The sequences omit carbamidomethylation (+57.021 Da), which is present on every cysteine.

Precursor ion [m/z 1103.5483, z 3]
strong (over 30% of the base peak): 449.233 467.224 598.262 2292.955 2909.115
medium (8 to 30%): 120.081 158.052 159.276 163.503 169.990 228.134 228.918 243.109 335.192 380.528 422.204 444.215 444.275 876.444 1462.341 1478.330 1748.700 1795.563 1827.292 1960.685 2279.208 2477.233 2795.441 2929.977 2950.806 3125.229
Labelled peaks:
335.19 y3
449.23 y4
467.22 b4
598.26 b5
120.08 F immonium
Candidates:
1) (pyro)-QQLNMIEEGKQNSSLASLANFFNQAINSTK (possible)
Observed mass: 3307.623 Da

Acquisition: Experimental condition: material: cell pellet. Proteins were proteolysed with trypsin. The instrument used was Q Exactive.